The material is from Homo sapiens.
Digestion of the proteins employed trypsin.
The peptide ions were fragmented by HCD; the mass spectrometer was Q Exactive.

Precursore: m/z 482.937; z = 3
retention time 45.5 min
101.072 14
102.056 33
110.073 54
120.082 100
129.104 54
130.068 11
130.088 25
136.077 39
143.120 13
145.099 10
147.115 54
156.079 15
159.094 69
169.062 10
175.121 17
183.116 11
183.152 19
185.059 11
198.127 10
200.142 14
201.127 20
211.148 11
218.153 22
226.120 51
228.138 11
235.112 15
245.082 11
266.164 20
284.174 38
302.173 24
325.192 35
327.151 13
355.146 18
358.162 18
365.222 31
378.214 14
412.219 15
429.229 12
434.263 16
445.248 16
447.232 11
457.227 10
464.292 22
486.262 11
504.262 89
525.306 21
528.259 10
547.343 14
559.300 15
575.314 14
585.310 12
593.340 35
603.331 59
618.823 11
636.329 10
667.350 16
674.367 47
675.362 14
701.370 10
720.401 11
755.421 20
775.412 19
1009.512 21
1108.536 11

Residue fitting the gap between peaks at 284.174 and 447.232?
A difference of 163.058 is observed; it matches tyrosine (Y), residue mass 163.063.

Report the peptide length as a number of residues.
It contains 13 residues.

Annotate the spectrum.
ion	m/z
Imm-Q	101.072
Imm-H	110.073
Imm-F	120.082
y1-H2O	129.104
y1-NH3	130.088
Imm-Y	136.077
y1	147.115
a2	183.152
int QV-CO	200.142
b2	211.148
int PQ	226.120
int QV	228.138
int SF	235.112
y2-H2O	266.164
y2	284.174
y5²⁺	302.173
int PQVS	412.219
y3-H2O	429.229
y3	447.232
y4	504.262
b5	525.306
y5	603.331
y11²⁺	618.823
y12²⁺	667.350
y6	674.367
b7-H2O	755.421
y7	775.412
y9	1009.512

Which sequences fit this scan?
LPQVSFTAVGYHK
Confidence: 0.99

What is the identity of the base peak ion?
For m/z 120.082, the assignment is Imm-F: the immonium ion of phenylalanine.

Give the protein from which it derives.
BOS complex subunit NOMO1 (NOMO1, Q15155), residues 1127 to 1139 (not unique: other genes encoding it, 2).